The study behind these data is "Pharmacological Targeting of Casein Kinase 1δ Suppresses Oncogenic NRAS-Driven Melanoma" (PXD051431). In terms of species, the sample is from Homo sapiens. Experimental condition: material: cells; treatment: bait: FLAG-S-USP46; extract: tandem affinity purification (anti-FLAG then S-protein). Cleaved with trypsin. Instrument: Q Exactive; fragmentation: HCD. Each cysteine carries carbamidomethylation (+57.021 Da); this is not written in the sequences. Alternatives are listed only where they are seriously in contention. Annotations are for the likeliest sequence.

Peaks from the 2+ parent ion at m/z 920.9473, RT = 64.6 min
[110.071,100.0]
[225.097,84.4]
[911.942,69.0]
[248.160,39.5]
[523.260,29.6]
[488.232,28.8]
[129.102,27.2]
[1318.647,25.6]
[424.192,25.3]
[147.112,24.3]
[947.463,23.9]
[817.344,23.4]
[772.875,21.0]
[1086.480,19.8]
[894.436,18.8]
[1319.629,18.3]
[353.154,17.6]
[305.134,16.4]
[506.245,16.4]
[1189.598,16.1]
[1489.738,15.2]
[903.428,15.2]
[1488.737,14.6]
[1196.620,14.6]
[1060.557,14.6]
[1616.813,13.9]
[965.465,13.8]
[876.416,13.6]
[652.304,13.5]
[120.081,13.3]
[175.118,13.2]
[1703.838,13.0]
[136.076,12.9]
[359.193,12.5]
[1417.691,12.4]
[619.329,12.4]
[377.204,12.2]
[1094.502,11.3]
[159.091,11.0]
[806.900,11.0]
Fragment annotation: y1 +K 147.112 | y2 +T 248.160 | y3 +Q[+0.9840] 377.204 | y4 +E 506.245 | y5 +L 619.329 | y7 +EQ 876.416 | y8 +A 947.463 | y9 +L 1060.557 | y10 +E 1189.598 | y11 +E 1318.647 | y12 +V 1417.691 | y13 +A 1488.737 | y14 +Q 1616.813 | y15 +S 1703.838 | b2 +HS 225.097 | b3 +Q 353.154 | b4 +A 424.192 | b5 +V 523.260 | b6 +E 652.304 | b8 +EL 894.436 | b9 +A 965.465 | b10 +E 1094.502 | y1-H2O 129.102 | y3-H2O 359.193 | y4-H2O 488.232 | precursor-H2O²⁺ 911.942 | imm(H) 110.071 | y13+i 1489.738
Proposed peptide: HSQAVEELAEQLEQ[+0.9840]TK (confidence 99%)
PTMs: deamidation on Q14
Molecular formula: C77H125N21O31
Monoisotopic mass: 1839.8850 Da
Precursor error: -2.7 ppm
Intensity explained: 79%
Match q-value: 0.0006
Neutral mass: 1839.880 Da
Order not fixed by the main ion series: none